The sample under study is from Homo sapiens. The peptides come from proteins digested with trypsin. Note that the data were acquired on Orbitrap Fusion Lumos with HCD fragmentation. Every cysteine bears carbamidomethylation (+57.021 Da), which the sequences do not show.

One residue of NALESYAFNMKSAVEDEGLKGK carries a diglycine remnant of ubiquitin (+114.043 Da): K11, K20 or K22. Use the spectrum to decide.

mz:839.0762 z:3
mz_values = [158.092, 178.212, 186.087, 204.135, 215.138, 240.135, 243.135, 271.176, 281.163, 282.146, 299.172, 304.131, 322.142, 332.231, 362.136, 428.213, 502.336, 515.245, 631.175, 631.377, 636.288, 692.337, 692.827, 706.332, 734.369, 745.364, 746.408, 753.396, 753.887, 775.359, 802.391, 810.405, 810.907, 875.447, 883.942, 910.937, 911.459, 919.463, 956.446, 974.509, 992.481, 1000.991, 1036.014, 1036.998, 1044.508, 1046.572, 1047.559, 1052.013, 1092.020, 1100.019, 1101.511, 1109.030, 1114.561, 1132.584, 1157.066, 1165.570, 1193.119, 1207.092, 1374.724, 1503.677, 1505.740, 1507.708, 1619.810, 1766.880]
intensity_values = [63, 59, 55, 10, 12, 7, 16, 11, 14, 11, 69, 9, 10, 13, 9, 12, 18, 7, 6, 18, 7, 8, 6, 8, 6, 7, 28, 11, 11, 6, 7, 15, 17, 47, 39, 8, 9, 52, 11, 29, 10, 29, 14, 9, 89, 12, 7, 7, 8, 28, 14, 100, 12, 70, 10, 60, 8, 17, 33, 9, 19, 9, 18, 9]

So it is K11: NALESYAFNMK(+114.04)SAVEDEGLKGK. Fits K11, not K20: y8 at 875.447, y9 at 974.509 and y11 at 1132.584. The site that agrees with y8 at 875.447, y9 at 974.509 and y11 at 1132.584 is K11 and not K22.

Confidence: high, 99%
Labelled peaks:
158.092 → a2
186.087 → b2
204.135 → y2
215.138 → LE-CO internal
243.135 → LE internal
271.176 → a3
281.163 → b3-H2O
282.146 → b3-NH3
299.172 → b3
304.131 → SYA-H2O internal
322.142 → SYA internal
332.231 → y3
428.213 → b4
502.336 → y5
515.245 → b5
631.377 → y6
746.408 → y7
810.405 → y14²⁺
810.907 → y14²⁺ M+1
875.447 → y8
883.942 → y15²⁺
910.937 → y16-NH3²⁺
919.463 → y16²⁺
974.509 → y9
992.481 → y17-NH3²⁺
1000.991 → y17²⁺
1044.508 → y18²⁺
1100.019 → y19-H2O²⁺
1109.030 → y19²⁺
1132.584 → y11
1157.066 → y20-NH3²⁺
1165.570 → y20²⁺
1374.724 → y12
1619.810 → y14
1766.880 → y15